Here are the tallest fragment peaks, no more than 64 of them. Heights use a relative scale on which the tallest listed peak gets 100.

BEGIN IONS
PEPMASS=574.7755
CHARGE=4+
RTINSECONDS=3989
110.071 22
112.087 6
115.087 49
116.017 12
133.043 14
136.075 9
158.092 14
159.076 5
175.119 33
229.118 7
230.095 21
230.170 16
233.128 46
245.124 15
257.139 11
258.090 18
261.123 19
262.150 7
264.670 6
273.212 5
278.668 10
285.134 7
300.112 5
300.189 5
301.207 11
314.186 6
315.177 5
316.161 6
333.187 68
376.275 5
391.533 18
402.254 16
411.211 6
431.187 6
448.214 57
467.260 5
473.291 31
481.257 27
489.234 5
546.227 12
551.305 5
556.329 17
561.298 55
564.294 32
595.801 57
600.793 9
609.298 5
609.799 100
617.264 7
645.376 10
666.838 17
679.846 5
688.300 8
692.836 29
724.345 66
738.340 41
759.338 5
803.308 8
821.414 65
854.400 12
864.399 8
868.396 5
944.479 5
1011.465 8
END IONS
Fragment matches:
b9++: 609.799
y3: 333.187
y7: 821.414
y4: 448.214
y5: 561.298
int. PY-CO: 233.128
b11++: 738.340
y1: 175.119
b3: 473.291
b7++: 481.257
int. PC[+57.0215]-CO: 230.095
int. PY: 261.123
int. PC[+57.0215]: 258.090
b4-H2O: 556.329
b2: 402.254
intact tag: 230.170
y2-NH3: 245.124
y1-NH3: 158.092
Imm-C(cam): 133.043
b1: 301.207
b5: 645.376
b9-H2O++: 600.793
Imm-Y: 136.075
int. ID: 229.118
y2: 262.150
Imm-R-NH3: 112.087
y4-NH3: 431.187
y7++: 411.211
y3-NH3: 316.161
a1: 273.212
y3-H2O: 315.177
b7-NH3: 944.479
int. PYID: 489.234
b13++: 868.396
int. AS: 159.076
Rank 1: [+229.1629]-ATATAC[+57.0215]RPC[+57.0215]PC[+57.0215]PYIDASR
Probability: 99%
Alternatives: none in contention
Modified residues: a TMT 6/10/11-plex tag on the N-terminus, carbamidomethylation on C6, carbamidomethylation on C9 and carbamidomethylation on C11 | Molecular formula: C92[13C]4H155N28[15N]O30S3 | Precursor error: -1.4 ppm | Share of listed intensity explained: 64% | Cleavages seen: 12 of 17 | Protein match: Basement membrane-specific heparan sulfate proteoglycan core protein (Hspg2, Q05793) | Protein positions: 806-823 | Species: Mus musculus | Precursor neutral mass: 2295.073 Da | Residues the ladder does not order: T4-A5, C6-R7, P8-C9, P10-C11, P12-Y13

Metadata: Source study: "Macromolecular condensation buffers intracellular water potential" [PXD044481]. Organism of origin: Mus musculus. Conditions of this sample: material: primary lung fibroblasts; tmt channels: control, hypoosmotic, hyperosmotic, low temperature, high temperature (duplicates) mixed in one run. Peptides were generated by digestion with trypsin. Spectra were acquired by HCD fragmentation; the instrument was Q Exactive.